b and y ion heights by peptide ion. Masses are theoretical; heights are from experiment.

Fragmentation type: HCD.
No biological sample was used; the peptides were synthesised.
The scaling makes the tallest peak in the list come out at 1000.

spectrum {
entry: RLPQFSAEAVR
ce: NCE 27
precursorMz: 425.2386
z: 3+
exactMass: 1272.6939
mz 175.119 intensity 120 <y1> | mz 184.126 intensity 20 <b3^2>
mz 248.156 intensity 100 <b4^2> | mz 270.192 intensity 280 <b2>
mz 273.156 intensity 20 <y5^2> | mz 274.187 intensity 60 <y2>
mz 316.672 intensity 30 <y6^2> | mz 321.690 intensity 40 <b5^2>
mz 345.224 intensity 310 <y3> | mz 365.206 intensity 80 <b6^2>
mz 367.245 intensity 30 <b3> | mz 390.206 intensity 20 <y7^2>
mz 474.267 intensity 570 <y4> | mz 495.304 intensity 1000 <b4>
mz 545.304 intensity 720 <y5> | mz 632.336 intensity 670 <y6>
mz 642.372 intensity 280 <b5> | mz 729.404 intensity 70 <b6>
mz 779.405 intensity 230 <y7> | mz 800.441 intensity 30 <b7>
}

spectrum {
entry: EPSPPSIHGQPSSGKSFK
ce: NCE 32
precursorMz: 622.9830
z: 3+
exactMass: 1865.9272
mz 147.113 intensity 70 <y1> | mz 227.103 intensity 40 <b2>
mz 294.181 intensity 50 <y2> | mz 381.213 intensity 100 <y3>
mz 419.227 intensity 300 <y8^2> | mz 511.767 intensity 30 <y10^2>
mz 566.330 intensity 40 <y5> | mz 580.296 intensity 240 <y11^2>
mz 636.838 intensity 90 <y12^2> | mz 653.362 intensity 120 <y6>
mz 680.354 intensity 150 <y13^2> | mz 728.881 intensity 1000 <y14^2>
mz 740.394 intensity 140 <y7> | mz 777.407 intensity 710 <y15^2>
mz 820.923 intensity 450 <y16^2> | mz 837.446 intensity 600 <y8>
mz 902.437 intensity 20 <b9> | mz 965.505 intensity 20 <y9>
mz 1022.527 intensity 150 <y10> | mz 1159.585 intensity 70 <y11>
}

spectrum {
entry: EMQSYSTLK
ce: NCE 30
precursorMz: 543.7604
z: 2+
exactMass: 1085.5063
mz 147.113 intensity 200 <y1> | mz 260.197 intensity 140 <y2>
mz 261.090 intensity 70 <b2> | mz 306.174 intensity 10 <y5^2>
mz 361.245 intensity 150 <y3> | mz 389.149 intensity 30 <b3>
mz 413.719 intensity 30 <y7^2> | mz 448.277 intensity 550 <y4>
mz 479.239 intensity 10 <y8^2> | mz 611.340 intensity 380 <y5>
mz 698.372 intensity 1000 <y6> | mz 826.430 intensity 470 <y7>
mz 957.471 intensity 10 <y8>
}

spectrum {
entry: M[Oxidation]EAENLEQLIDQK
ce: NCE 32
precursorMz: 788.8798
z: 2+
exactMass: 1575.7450
mz 147.113 intensity 280 <y1> | mz 275.171 intensity 520 <y2>
mz 277.085 intensity 1000 <b2> | mz 348.122 intensity 510 <b3>
mz 390.198 intensity 820 <y3> | mz 477.165 intensity 160 <b4>
mz 503.282 intensity 360 <y4> | mz 591.208 intensity 80 <b5>
mz 616.366 intensity 320 <y5> | mz 704.292 intensity 80 <b6>
mz 744.425 intensity 200 <y6> | mz 873.468 intensity 420 <y7>
mz 986.552 intensity 230 <y8> | mz 1100.595 intensity 310 <y9>
mz 1229.637 intensity 220 <y10> | mz 1300.674 intensity 210 <y11>
mz 1429.717 intensity 30 <y12>
}

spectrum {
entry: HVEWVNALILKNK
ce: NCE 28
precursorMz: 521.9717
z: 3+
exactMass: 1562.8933
mz 131.081 intensity 20 <y2^2> | mz 147.113 intensity 70 <y1>
mz 237.135 intensity 180 <b2> | mz 251.671 intensity 20 <y4^2>
mz 261.156 intensity 220 <y2> | mz 276.632 intensity 10 <b4^2>
mz 308.213 intensity 150 <y5^2> | mz 326.166 intensity 190 <b5^2>
mz 364.755 intensity 190 <y6^2> | mz 366.177 intensity 70 <b3>
mz 383.188 intensity 290 <b6^2> | mz 389.251 intensity 200 <y3>
mz 400.274 intensity 90 <y7^2> | mz 418.706 intensity 490 <b7^2>
mz 457.295 intensity 160 <y8^2> | mz 475.248 intensity 80 <b8^2>
mz 502.335 intensity 720 <y4> | mz 552.257 intensity 460 <b4>
mz 599.869 intensity 30 <y10^2> | mz 615.419 intensity 1000 <y5>
mz 651.325 intensity 400 <b5> | mz 664.390 intensity 260 <y11^2>
mz 709.401 intensity 30 <b12^2> | mz 713.924 intensity 140 <y12^2>
mz 728.503 intensity 400 <y6> | mz 765.368 intensity 400 <b6>
mz 799.540 intensity 210 <y7> | mz 836.405 intensity 710 <b7>
mz 913.583 intensity 220 <y8> | mz 949.489 intensity 260 <b8>
mz 1012.651 intensity 20 <y9> | mz 1062.573 intensity 20 <b9>
}

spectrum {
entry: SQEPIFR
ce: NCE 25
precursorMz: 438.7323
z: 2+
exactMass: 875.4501
mz 175.119 intensity 50 <y1> | mz 216.098 intensity 620 <b2>
mz 266.666 intensity 60 <y4^2> | mz 322.187 intensity 60 <y2>
mz 345.140 intensity 160 <b3> | mz 395.216 intensity 20 <y6^2>
mz 435.271 intensity 20 <y3> | mz 532.324 intensity 1000 <y4>
mz 661.367 intensity 800 <y5>
}

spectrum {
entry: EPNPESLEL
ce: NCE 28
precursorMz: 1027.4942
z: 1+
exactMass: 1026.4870
mz 227.103 intensity 340 <b2> | mz 261.145 intensity 40 <y2>
mz 341.146 intensity 320 <b3> | mz 374.229 intensity 10 <y3>
mz 438.198 intensity 140 <b4> | mz 461.261 intensity 30 <y4>
mz 567.241 intensity 150 <b5> | mz 654.273 intensity 180 <b6>
mz 687.356 intensity 1000 <y6> | mz 767.357 intensity 310 <b7>
mz 801.399 intensity 80 <y7> | mz 896.400 intensity 300 <b8>
mz 898.452 intensity 60 <y8>
}

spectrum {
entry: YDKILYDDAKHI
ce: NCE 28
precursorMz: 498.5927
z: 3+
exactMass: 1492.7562
mz 132.102 intensity 1000 <y1> | mz 234.650 intensity 550 <y4^2>
mz 269.161 intensity 620 <y2> | mz 279.098 intensity 410 <b2>
mz 292.164 intensity 360 <y5^2> | mz 317.184 intensity 40 <b5^2>
mz 349.677 intensity 260 <y6^2> | mz 398.716 intensity 30 <b6^2>
mz 407.193 intensity 230 <b3> | mz 431.209 intensity 380 <y7^2>
mz 456.229 intensity 100 <b7^2> | mz 468.293 intensity 180 <y4>
mz 487.751 intensity 370 <y8^2> | mz 513.743 intensity 50 <b8^2>
mz 520.277 intensity 510 <b4> | mz 544.293 intensity 360 <y9^2>
mz 583.320 intensity 420 <y5> | mz 608.340 intensity 710 <y10^2>
mz 633.361 intensity 530 <b5> | mz 665.854 intensity 840 <y11^2>
mz 681.838 intensity 180 <b11^2> | mz 698.347 intensity 570 <y6>
mz 796.424 intensity 70 <b6> | mz 861.410 intensity 350 <y7>
mz 911.451 intensity 50 <b7> | mz 974.494 intensity 160 <y8>
mz 1026.478 intensity 70 <b8> | mz 1087.578 intensity 60 <y9>
mz 1097.515 intensity 20 <b9> | mz 1225.610 intensity 40 <b10>
}

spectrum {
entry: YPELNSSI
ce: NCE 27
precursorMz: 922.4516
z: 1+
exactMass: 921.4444
mz 261.123 intensity 440 <b2> | mz 390.166 intensity 1000 <b3>
mz 420.209 intensity 80 <y4> | mz 503.250 intensity 690 <b4>
mz 533.293 intensity 220 <y5> | mz 617.293 intensity 760 <b5>
mz 704.325 intensity 440 <b6> | mz 759.388 intensity 570 <y7>
mz 791.357 intensity 310 <b7>
}

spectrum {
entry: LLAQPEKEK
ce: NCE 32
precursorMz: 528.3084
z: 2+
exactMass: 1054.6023
mz 147.113 intensity 40 <y1> | mz 227.175 intensity 530 <b2>
mz 276.155 intensity 30 <y2> | mz 298.213 intensity 110 <b3>
mz 315.676 intensity 20 <y5^2> | mz 379.706 intensity 10 <y6^2>
mz 404.250 intensity 100 <y3> | mz 415.224 intensity 140 <y7^2>
mz 426.271 intensity 40 <b4> | mz 471.766 intensity 220 <y8^2>
mz 533.293 intensity 20 <y4> | mz 630.346 intensity 1000 <y5>
mz 758.404 intensity 80 <y6> | mz 829.441 intensity 800 <y7>
mz 909.504 intensity 20 <b8> | mz 942.525 intensity 100 <y8>
}

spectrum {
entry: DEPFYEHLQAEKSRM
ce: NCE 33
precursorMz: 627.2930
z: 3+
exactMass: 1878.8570
mz 150.058 intensity 23 <y1> | mz 245.077 intensity 253 <b2>
mz 306.159 intensity 23 <y2> | mz 342.130 intensity 34 <b3>
mz 361.187 intensity 34 <y6^2> | mz 393.191 intensity 80 <y3>
mz 425.216 intensity 46 <y7^2> | mz 481.758 intensity 92 <y8^2>
mz 521.286 intensity 138 <y4> | mz 550.287 intensity 379 <y9^2>
mz 614.809 intensity 253 <y10^2> | mz 650.329 intensity 126 <y5>
mz 696.340 intensity 873 <y11^2> | mz 721.366 intensity 287 <y6>
mz 769.875 intensity 908 <y12^2> | mz 818.401 intensity 1000 <y13^2>
mz 849.425 intensity 322 <y7> | mz 962.509 intensity 218 <y8>
mz 1099.568 intensity 126 <y9> | mz 1228.610 intensity 69 <y10>
mz 1391.674 intensity 34 <y11>
}

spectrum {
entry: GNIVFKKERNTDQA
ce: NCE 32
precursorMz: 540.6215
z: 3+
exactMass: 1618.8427
mz 172.072 intensity 1000 <b2> | mz 218.114 intensity 90 <y2>
mz 285.156 intensity 450 <b3> | mz 384.224 intensity 110 <b4>
mz 481.239 intensity 40 <y8^2> | mz 545.286 intensity 170 <y9^2>
mz 618.820 intensity 430 <y10^2> | mz 644.362 intensity 60 <b11^2>
mz 668.354 intensity 820 <y11^2> | mz 701.875 intensity 900 <b12^2>
mz 704.332 intensity 70 <y6> | mz 724.896 intensity 450 <y12^2>
mz 765.905 intensity 250 <b13^2> | mz 833.375 intensity 130 <y7>
mz 961.470 intensity 140 <y8> | mz 1089.565 intensity 70 <y9>
}

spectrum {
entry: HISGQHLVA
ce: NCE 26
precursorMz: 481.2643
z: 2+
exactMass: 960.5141
mz 189.123 intensity 50 <y2> | mz 251.150 intensity 180 <b2>
mz 302.207 intensity 20 <y3> | mz 330.664 intensity 840 <b6^2>
mz 387.206 intensity 1000 <b7^2> | mz 436.741 intensity 570 <b8^2>
mz 439.266 intensity 20 <y4> | mz 523.262 intensity 180 <b5>
mz 660.321 intensity 290 <b6> | mz 711.378 intensity 190 <y7>
mz 773.405 intensity 60 <b7> | mz 824.462 intensity 60 <y8>
}